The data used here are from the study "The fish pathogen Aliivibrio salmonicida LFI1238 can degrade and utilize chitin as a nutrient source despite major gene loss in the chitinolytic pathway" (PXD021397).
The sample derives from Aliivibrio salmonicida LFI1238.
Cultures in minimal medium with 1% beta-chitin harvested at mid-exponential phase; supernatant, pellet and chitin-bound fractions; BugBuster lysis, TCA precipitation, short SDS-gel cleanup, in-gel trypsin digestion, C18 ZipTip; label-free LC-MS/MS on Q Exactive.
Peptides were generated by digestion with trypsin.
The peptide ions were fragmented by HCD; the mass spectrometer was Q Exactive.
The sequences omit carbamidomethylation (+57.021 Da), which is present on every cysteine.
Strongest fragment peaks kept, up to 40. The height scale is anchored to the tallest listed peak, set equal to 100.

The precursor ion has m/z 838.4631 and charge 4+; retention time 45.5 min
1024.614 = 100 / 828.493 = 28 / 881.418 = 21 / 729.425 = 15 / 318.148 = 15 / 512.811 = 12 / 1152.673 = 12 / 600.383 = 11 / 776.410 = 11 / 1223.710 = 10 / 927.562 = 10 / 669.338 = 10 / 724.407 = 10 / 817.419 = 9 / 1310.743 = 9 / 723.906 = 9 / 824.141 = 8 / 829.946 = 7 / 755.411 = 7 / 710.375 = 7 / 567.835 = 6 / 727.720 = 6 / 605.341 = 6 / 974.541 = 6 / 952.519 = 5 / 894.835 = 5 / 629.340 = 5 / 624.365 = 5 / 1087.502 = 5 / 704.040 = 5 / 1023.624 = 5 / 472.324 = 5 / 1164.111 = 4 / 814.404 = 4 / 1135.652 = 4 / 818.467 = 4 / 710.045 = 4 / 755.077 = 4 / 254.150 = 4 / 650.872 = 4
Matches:
1. LGM(+15.99)ITHPDIRLPLTELSHSAQPVVEQALIR (fairly high, 90%)
Formula: C148H248N42O44S
Theoretical neutral mass: 3349.8180 Da
Mass error: +1.6 ppm
Intensity explained: 82%
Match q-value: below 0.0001
Protein: 4-hydroxy-tetrahydrodipicolinate synthase (dapA, B6EJT2)
Residues: 259-288
Organism: Aliivibrio salmonicida
Precursor neutral mass: 3349.823 Da
Residues the ladder does not order: L1-M3, I4-H6, P7-D8, I9-S17, A27-R30
Marked peaks: 254.150: b3-64, 318.148: b3, 472.324: y4, 512.811: y9^2, 567.835: y10-18^2, 600.383: y5, 605.341: b6-64, 669.338: b6, 710.045: b19^3, 710.375: b19^3 M+1, 724.407: y13^2, 729.425: y6, 776.410: b21^3, 817.419: b8-64, 824.141: y22^3, 828.493: y7, 881.418: b8, 894.835: y24^3, 927.562: y8, 952.519: b17^2, 1024.614: y9, 1135.652: y10-17, 1152.673: y10, 1164.111: b21^2, 1223.710: y11, 1310.743: y12